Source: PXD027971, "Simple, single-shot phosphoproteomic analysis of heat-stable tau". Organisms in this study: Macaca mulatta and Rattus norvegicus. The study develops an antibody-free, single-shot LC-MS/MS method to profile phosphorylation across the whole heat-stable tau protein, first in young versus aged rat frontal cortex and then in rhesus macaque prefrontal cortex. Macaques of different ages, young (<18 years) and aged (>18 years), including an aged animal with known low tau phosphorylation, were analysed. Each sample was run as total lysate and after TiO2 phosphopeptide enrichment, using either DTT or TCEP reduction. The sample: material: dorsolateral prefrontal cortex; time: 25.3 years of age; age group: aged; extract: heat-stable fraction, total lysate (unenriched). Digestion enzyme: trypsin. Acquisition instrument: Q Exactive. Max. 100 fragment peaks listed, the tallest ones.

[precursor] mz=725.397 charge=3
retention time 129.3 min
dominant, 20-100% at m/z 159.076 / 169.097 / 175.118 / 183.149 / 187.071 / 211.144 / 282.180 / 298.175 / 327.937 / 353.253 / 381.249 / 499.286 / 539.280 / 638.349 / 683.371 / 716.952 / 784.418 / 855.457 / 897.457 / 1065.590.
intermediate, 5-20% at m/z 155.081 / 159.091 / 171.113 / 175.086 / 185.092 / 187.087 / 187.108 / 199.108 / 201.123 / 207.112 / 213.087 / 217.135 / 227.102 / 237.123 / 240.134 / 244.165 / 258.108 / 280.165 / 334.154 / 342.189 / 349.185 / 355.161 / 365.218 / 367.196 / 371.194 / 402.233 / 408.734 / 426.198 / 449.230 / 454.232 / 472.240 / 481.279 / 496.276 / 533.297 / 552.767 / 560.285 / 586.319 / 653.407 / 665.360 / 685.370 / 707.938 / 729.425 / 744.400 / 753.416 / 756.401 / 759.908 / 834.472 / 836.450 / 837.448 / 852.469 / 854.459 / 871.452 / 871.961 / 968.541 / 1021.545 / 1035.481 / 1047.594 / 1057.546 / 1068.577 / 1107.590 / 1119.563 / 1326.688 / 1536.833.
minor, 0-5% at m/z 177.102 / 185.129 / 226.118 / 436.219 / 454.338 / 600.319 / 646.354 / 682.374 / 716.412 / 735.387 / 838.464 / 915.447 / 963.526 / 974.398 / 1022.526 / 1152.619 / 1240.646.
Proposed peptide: DAAPALVPLSSSPLATPSPPGTK
ID confidence: near certain, 99%
Modified residues: none | Formula: C97H160N24O32 | Calculated mass: 2173.1630 Da | Explained intensity: 61% | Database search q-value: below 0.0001 | Precursor neutral mass: 2173.169 Da
Interpreted peaks: int. PG (155.081), a2 (159.076), int. AP (169.097), int. TP-CO (171.113), int. PL-CO (183.149), int. SP (185.092), int. AL (185.129), b2 (187.071), int. TP (199.108), int. LS (201.123), int. PL (211.144), int. AAP (240.134), b3 (258.108), int. PLS-H2O (280.165), int. PAL (282.180), int. PLS (298.175), y7²⁺ (342.189), b4 (355.161), int. PALV (381.249), y4 (402.233), b5 (426.198), int. PSPPG (436.219), int. PLSSS (472.240), y5-H2O (481.279), y5 (499.286), y11²⁺ (533.297), b6 (539.280), y6 (586.319), b7 (638.349), y7-H2O (665.360), y7 (683.371), y16-H2O²⁺ (759.908), y8 (784.418), y9-H2O (837.448), y9 (855.457), y10 (968.541), y11 (1065.590), y12 (1152.619), y14 (1326.688), y16 (1536.833)